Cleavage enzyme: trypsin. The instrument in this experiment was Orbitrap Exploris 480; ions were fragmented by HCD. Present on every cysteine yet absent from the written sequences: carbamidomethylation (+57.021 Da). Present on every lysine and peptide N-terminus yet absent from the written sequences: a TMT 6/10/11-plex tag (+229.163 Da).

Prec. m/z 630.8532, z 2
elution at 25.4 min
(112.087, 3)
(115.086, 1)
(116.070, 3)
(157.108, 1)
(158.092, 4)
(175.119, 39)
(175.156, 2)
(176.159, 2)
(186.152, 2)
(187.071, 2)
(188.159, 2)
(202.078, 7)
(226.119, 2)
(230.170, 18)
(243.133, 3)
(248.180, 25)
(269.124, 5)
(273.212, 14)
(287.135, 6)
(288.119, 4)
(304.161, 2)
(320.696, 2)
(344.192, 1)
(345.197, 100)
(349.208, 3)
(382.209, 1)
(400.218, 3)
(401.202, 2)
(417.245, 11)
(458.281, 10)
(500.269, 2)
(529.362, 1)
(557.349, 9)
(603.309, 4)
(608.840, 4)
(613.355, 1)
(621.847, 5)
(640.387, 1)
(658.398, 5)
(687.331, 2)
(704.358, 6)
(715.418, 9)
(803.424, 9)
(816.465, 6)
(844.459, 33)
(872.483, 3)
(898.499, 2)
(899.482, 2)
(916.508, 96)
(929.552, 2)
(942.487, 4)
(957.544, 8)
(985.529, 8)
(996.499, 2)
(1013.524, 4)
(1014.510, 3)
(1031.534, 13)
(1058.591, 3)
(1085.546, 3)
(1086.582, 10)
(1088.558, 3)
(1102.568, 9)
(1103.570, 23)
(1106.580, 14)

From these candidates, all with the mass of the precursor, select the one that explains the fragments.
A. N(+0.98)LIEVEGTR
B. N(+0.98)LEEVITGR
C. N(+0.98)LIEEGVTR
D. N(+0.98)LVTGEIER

D
b and y ions matched to peaks: 7 for A, 6 for B, 7 for C and 15 for D.

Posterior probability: 99%
Annotation:
112.087  Imm-R-NH3
157.108  y1-H2O
158.092  y1-NH3
175.119  y1
187.071  int GE
230.170  intact tag
243.133  int EI
287.135  y2-NH3
288.119  int TGE
304.161  y2
345.197  b1
400.218  y3-NH3
401.202  int TGEI
417.245  y3
458.281  b2
557.349  b3
603.309  y5
621.847  prec-H2O^2+
640.387  b4-H2O
658.398  b4
687.331  y6-NH3
704.358  y6
715.418  b5
803.424  y7
816.465  a6
844.459  b6
898.499  y8-H2O
899.482  y8-NH3
916.508  y8
929.552  a7
957.544  b7
1058.591  a8
1086.582  b8